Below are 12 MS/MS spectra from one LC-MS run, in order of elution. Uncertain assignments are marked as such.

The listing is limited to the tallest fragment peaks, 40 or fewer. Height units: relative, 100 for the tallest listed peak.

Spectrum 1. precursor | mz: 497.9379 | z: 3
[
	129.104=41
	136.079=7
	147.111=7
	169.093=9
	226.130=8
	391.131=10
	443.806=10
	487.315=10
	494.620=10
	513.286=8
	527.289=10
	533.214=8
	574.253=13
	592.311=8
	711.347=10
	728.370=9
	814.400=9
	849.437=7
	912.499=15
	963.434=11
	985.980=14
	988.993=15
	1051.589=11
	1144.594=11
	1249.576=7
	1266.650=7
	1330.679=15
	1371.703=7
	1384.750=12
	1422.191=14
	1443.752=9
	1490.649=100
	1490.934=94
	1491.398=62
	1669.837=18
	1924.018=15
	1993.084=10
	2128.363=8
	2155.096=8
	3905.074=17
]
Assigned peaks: y13 2+ = 527.29, y16 = 1266.65
Putative peptide: KPVGGIGGGGGPPTGAGR
Estimated confidence: 60%

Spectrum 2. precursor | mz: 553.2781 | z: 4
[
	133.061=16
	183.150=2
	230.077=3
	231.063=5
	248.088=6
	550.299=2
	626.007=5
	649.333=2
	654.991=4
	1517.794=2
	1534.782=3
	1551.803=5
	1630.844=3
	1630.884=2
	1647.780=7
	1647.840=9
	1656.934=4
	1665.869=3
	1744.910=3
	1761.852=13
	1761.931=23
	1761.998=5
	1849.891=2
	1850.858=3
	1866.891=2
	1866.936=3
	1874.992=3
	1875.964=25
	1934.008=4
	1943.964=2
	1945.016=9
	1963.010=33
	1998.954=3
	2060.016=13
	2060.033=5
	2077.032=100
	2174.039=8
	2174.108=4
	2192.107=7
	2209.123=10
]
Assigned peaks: y1 = 133.06, y2 = 248.09, b15 = 1761.93, b16 = 1875.96, b16 3+ = 626.01, b17 = 1963.01, b17 3+ = 654.99, y2-H2O = 230.08, y2-NH3 = 231.06, b14-NH3 = 1630.88, b15-NH3 = 1744.91, b17-H2O = 1945.02, b18-H2O = 2060.03, a2 = 183.15
Putative peptide: LPPELRRQRSGEVENNSDN
Estimated confidence: 85%
Theoretical neutral mass: 2209.0836 Da
Mass error: -0.1 ppm
Cleavages seen: 4 of 18
Protein's organism: Homo sapiens

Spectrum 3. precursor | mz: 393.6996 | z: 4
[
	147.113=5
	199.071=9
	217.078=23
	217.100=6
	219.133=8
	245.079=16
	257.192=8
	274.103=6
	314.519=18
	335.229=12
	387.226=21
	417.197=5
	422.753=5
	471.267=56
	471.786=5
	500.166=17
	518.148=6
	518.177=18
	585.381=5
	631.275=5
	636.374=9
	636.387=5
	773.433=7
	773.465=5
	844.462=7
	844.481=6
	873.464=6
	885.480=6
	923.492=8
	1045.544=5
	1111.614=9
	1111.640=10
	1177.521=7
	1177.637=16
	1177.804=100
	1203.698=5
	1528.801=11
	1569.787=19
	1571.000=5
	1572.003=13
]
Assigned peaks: y1 = 147.11, y5 = 636.39, y6 = 773.43, y6 2+ = 387.23, y7 = 844.48, y7 2+ = 422.75, y8 2+ = 471.27, y8 3+ = 314.52, y10 = 1111.64, b2 = 245.08, b5 = 518.18, b6 = 631.28, b5-H2O = 500.17, a2 = 217.08, int(DTG) = 274.10
Putative peptide: DEDTGLPAHARYVK
Estimated confidence: 99%
Theoretical neutral mass: 1570.7740 Da
Mass error: -3.0 ppm
Cleavages seen: 8 of 13
Protein's organism: Homo sapiens

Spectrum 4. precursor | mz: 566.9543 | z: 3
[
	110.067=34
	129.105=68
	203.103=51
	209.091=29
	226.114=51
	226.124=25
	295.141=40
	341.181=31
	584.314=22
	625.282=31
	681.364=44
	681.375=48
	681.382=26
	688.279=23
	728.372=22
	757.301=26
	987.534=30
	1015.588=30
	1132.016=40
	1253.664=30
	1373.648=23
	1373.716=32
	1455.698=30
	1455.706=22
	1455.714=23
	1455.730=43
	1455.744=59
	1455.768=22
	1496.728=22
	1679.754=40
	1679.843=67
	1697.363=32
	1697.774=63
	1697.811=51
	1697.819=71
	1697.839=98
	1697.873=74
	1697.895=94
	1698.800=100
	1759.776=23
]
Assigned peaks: y2 = 203.10, y5 = 625.28, y12 = 1455.73, y12 2+ = 728.37, b3 = 341.18, b12 = 1496.73, b2-H2O = 226.11
Putative peptide: DKPNTIYIERHEPS
Estimated confidence: 90%
Theoretical neutral mass: 1697.8373 Da
Mass error: +2.2 ppm
Cleavages seen: 4 of 13
Protein's organism: Homo sapiens

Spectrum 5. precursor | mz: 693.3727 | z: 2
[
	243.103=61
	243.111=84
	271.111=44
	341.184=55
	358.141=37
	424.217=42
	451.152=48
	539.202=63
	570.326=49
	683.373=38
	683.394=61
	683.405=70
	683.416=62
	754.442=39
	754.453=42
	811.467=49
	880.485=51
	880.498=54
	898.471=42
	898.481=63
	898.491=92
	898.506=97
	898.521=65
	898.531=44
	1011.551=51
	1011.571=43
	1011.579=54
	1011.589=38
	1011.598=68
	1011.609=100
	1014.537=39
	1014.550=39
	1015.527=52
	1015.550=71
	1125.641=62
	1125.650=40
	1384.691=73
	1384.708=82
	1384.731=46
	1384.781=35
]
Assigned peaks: b6 = 570.33, b7 = 683.41, b8 = 754.44, b9 = 811.47, b10 = 898.51, b11 = 1011.58, b12 = 1125.64, y2-H2O = 243.11, y3-NH3 = 358.14, y9-NH3 = 898.47, b10-H2O = 880.49
Putative peptide: KPGSTVIAGSINQN
Estimated confidence: 98%
Theoretical neutral mass: 1384.7310 Da
Mass error: -0.1 ppm
Cleavages seen: 7 of 13
Protein's organism: Homo sapiens

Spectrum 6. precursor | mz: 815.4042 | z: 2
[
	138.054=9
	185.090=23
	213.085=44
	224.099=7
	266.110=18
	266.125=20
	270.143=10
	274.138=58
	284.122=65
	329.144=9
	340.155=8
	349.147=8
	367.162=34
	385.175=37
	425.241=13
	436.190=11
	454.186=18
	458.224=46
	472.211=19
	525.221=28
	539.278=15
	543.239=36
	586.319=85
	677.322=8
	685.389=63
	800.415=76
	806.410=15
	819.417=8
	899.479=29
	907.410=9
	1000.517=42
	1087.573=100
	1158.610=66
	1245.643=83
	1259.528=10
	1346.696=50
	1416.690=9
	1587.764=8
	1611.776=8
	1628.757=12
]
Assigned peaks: y3 = 274.14, y5 = 458.22, y6 = 586.32, y7 = 685.39, y8 = 800.42, y9 = 899.48, y10 = 1000.52, y11 = 1087.57, y12 = 1158.61, y13 = 1245.64, y14 = 1346.70, b2 = 213.09, b3 = 284.12, b4 = 385.18, b5 = 472.21, b6 = 543.24, b3-H2O = 266.11, b4-H2O = 367.16, b5-H2O = 454.19, b6-H2O = 525.22, a2 = 185.09, precursor-H2O 2+ = 806.41, int(PAT) = 270.14
Putative peptide: DPATSASTVDVKPSPSA
Estimated confidence: 99%
Theoretical neutral mass: 1628.7893 Da
Mass error: +2.8 ppm
Cleavages seen: 12 of 16
Protein's organism: Homo sapiens

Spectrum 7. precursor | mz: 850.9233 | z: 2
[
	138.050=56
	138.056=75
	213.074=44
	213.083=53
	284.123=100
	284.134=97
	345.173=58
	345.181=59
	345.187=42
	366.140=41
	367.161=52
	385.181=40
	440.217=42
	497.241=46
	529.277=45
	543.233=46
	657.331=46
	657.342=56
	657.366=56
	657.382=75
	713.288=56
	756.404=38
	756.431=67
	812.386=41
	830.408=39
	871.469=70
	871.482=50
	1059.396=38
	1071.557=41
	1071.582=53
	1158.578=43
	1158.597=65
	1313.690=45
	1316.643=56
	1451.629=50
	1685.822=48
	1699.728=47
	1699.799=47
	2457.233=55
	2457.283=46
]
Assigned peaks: y4 = 345.17, y6 = 529.28, y7 = 657.37, y8 = 756.43, y9 = 871.47, y11 = 1071.56, y12 = 1158.60, y14 = 1316.64, b2 = 213.08, b3 = 284.12, b4 = 385.18, b6 = 543.23, b9 = 830.41, b4-H2O = 367.16, b8-H2O = 713.29, b9-H2O = 812.39, int(PSPSA) = 440.22
Putative peptide: DPATSASTVDVKPSPSAA
Estimated confidence: 99%
Theoretical neutral mass: 1699.8265 Da
Mass error: +3.3 ppm
Cleavages seen: 10 of 17
Protein's organism: Homo sapiens

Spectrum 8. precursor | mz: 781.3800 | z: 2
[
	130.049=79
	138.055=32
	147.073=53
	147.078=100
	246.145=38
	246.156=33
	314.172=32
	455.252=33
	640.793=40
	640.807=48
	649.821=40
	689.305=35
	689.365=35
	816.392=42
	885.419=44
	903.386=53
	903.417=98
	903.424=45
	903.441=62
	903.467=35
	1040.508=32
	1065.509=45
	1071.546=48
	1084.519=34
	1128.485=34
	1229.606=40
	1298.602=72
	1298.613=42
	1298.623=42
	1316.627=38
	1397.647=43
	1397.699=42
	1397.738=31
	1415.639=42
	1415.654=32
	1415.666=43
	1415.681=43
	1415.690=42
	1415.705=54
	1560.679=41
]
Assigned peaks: y1 = 147.08, y2 = 246.15, b3 = 314.17, b7 = 816.39, b8 = 903.42, b12 = 1229.61, b13 = 1316.63, b14 = 1415.68, y1-NH3 = 130.05, b8-H2O = 885.42, b13-H2O = 1298.60, b13-H2O 2+ = 649.82, b14-H2O = 1397.65
Putative peptide: VDVYTTHSPAGTSVQ
Estimated confidence: 98%
Theoretical neutral mass: 1560.7420 Da
Mass error: +2.2 ppm
Cleavages seen: 6 of 14
Protein's organism: Homo sapiens

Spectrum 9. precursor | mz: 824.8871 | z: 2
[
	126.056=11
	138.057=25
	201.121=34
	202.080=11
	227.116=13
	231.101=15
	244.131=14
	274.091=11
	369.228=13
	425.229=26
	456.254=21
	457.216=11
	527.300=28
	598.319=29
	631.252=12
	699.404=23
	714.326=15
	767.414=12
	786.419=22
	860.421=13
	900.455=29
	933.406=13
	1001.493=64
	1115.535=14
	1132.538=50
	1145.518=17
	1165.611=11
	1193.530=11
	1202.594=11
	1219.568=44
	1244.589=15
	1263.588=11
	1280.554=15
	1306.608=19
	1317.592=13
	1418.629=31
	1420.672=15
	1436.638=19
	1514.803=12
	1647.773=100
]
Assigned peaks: y3 = 369.23, y4 = 456.25, y5 = 527.30, y6 = 598.32, y7 = 699.40, y8 = 786.42, y9 = 900.46, y10 = 1001.49, y11 = 1132.54, y12 = 1219.57, y13 = 1306.61, y14 = 1420.67, b12 = 1193.53, b13 = 1280.55, b14 = 1436.64, y11-NH3 = 1115.54, y12-NH3 = 1202.59, b6-NH3 = 631.25, b14-H2O = 1418.63, a2 = 201.12, int(NS) = 202.08, int(TAA) = 244.13
Putative peptide: DINSSMTNSTAASRPP
Estimated confidence: 99%
Theoretical neutral mass: 1647.7522 Da
Mass error: +4.5 ppm
Cleavages seen: 13 of 15
Protein's organism: Homo sapiens

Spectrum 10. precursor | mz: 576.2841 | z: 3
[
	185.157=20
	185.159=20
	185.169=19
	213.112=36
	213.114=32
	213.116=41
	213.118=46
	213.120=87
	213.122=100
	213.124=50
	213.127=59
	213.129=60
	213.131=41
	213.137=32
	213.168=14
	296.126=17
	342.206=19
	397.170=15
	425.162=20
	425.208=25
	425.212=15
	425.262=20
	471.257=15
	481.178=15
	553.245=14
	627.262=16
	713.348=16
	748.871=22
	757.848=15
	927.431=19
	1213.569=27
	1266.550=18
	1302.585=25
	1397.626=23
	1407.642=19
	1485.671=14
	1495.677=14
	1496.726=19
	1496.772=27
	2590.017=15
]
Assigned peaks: y2 = 213.12, b2 = 213.17, b3 = 342.21, b4 = 471.26, b14 2+ = 757.85, b13-H2O 2+ = 713.35, b14-H2O = 1496.73, b14-H2O 2+ = 748.87, a2 = 185.17
Putative peptide: VIEEVEDSKPDTTAPP
Estimated confidence: 90%
Theoretical neutral mass: 1725.8309 Da
Mass error: -0.2 ppm
Cleavages seen: 4 of 15
Protein's organism: Homo sapiens

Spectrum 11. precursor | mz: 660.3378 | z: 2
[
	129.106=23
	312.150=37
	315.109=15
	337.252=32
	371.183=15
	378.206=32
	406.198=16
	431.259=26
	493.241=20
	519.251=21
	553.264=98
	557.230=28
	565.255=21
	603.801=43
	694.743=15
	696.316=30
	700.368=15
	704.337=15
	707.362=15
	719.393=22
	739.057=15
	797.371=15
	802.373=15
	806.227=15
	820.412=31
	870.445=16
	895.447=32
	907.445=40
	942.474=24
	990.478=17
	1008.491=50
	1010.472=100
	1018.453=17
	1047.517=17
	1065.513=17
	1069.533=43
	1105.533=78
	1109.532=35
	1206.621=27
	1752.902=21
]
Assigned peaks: y4 = 378.21, y5 = 493.24, y7 = 707.36, y9 = 895.45, y10 = 1010.47, y11 = 1109.53, y12 = 1206.62, y12 2+ = 603.80, b9 = 942.47
Putative peptide: LPVDSTTLDGSKS
Estimated confidence: 50%
Not ruled out: TLPTSTAELDGSK - 50%

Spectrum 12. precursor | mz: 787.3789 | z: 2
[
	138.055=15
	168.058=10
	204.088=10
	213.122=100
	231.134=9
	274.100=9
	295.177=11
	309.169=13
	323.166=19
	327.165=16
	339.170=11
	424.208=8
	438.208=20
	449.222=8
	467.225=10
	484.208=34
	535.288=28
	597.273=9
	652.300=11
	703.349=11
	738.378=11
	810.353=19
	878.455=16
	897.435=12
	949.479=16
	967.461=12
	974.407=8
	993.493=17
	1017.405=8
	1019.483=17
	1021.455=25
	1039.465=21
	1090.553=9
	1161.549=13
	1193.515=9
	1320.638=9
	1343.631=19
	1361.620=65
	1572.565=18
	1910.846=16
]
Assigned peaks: y2 = 213.12, y6 = 535.29, y12 = 993.49, y13 = 1090.55, y14 = 1161.55, b5 = 484.21, b7 = 652.30, b9 = 810.35, b12 = 1039.47, b14 = 1193.52, b16 = 1361.62, b12-H2O = 1021.46, b16-H2O = 1343.63, int(APGP) = 323.17, int(APAS) = 327.17
Putative peptide: DPEAAPASAASAPGPAPP
Estimated confidence: 90%
Theoretical neutral mass: 1572.7420 Da
Mass error: +0.8 ppm
Cleavages seen: 8 of 17
Protein's organism: Homo sapiens

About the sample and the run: Species: Homo sapiens. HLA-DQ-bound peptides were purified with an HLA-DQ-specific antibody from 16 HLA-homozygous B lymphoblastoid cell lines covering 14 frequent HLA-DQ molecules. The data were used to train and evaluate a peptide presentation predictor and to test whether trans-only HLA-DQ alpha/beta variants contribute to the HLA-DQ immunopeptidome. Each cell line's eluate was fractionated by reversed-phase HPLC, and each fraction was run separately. Sample conditions: run type: fraction series; strain: IHW09052; material: HLA-homozygous B lymphoblastoid cells; medium: RPMI with 15% fetal bovine serum and sodium pyruvate; extract: HLA-DQ-bound peptides (SPVL3 antibody affinity eluate); fraction: RP-HPLC fraction 17. Digestion: none; peptides measured without protease treatment. Instrument = TripleTOF 5600.